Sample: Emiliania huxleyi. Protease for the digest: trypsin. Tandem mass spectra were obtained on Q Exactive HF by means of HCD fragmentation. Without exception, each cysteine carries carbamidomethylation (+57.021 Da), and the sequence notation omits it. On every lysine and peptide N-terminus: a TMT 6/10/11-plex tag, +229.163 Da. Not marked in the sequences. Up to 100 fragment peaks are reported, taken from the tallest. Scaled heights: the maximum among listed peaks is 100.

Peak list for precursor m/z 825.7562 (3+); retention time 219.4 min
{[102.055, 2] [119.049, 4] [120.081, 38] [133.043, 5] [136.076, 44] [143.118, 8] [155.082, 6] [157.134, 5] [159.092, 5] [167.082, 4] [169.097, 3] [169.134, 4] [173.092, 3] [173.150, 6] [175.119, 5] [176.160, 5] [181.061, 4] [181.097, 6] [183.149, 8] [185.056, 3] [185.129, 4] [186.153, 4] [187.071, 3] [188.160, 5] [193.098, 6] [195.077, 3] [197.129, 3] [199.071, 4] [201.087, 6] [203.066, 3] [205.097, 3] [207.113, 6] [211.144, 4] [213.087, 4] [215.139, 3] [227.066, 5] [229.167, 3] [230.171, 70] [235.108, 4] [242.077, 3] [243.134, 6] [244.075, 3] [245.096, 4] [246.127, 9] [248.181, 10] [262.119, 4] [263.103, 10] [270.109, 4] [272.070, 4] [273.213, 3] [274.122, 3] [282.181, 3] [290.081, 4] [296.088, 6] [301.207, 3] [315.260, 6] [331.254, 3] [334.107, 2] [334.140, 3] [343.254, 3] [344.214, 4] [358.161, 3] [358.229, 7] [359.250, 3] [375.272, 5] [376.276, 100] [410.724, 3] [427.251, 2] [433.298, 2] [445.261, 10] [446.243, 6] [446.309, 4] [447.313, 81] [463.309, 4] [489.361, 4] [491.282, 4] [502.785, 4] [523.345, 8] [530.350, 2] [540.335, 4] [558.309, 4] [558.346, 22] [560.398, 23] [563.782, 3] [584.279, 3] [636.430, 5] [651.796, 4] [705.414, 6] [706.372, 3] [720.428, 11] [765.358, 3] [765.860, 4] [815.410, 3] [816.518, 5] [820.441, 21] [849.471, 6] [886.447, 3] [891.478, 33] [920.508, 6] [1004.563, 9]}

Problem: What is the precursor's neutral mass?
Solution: The m/z less the proton mass (1.00728), all multiplied by 3, is 2474.247 Da.

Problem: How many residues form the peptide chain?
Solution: 18 residues.

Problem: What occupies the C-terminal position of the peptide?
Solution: Residue: lysine (K).

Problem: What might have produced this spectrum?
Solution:
- QSLFDALEDSGYAECLAK: 0.99

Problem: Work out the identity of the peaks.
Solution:
376.276: y1
447.313: y2
560.398: y3
720.428: y4
849.471: y5
920.508: y6
358.229: b1
445.261: b2
558.346: b3
705.414: b4
820.441: b5
891.478: b6
1004.563: b7
359.250: y1-NH3
427.251: b2-H2O
540.335: b3-H2O
530.350: a3
157.134: AL-CO internal
173.092: AE-CO internal
185.056: DS-H2O internal
185.129: AL internal
187.071: DA internal
201.087: AE internal
203.066: DS internal
207.113: YA-CO internal
215.139: LE-CO internal
235.108: YA internal
243.134: LE internal
246.127: CL-CO internal
263.103: FD internal
272.070: EC-H2O internal
274.122: CL internal
290.081: EC internal
334.140: FDA internal
358.161: LED internal
102.055: imm(E)
120.081: imm(F)
133.043: imm(C(cam))
136.076: imm(Y)
230.171: whole tag